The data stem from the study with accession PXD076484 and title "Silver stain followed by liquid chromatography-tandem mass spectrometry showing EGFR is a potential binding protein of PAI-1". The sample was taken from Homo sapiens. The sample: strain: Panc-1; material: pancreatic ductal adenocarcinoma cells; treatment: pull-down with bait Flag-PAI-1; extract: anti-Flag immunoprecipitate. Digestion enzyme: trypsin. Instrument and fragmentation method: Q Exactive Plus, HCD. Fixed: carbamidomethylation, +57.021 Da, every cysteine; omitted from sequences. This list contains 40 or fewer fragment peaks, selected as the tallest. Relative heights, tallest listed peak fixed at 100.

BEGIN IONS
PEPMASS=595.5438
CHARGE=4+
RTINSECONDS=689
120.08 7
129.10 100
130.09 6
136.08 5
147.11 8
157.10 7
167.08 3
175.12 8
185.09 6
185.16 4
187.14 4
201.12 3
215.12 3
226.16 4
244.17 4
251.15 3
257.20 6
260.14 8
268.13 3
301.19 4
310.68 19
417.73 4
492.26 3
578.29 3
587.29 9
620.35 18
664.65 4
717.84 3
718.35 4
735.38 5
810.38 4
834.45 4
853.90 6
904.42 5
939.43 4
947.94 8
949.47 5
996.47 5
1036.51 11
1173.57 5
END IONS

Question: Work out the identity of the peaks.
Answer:
  120.08 F immonium
  129.10 y(1)-18
  130.09 y(1)-17
  136.08 Y immonium
  147.11 y(1)
  157.10 internal-PS-28
  167.08 internal-PS-18
  185.09 internal-PS
  226.16 y(2)-18
  244.17 y(2)
  257.20 internal-KK
  260.14 b(2)
  301.19 y(3)
  310.68 y(5)(2+)
  417.73 y(7)(2+)
  587.29 y(10)(2+)
  620.35 y(5)
  664.65 y(18)(3+)
  717.84 y(12)(2+)
  718.35 y(6)-17
  735.38 y(6)
  810.38 y(14)(2+)
  834.45 y(7)
  853.90 y(15)(2+)
  904.42 y(16)(2+)
  939.43 y(17)-17(2+)
  947.94 y(17)(2+)
  949.47 y(8)
  996.47 y(18)(2+)
  1036.51 y(9)
  1173.57 y(10)

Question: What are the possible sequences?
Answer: MKKPSTSGQNFHSDVDYRGPK, 99%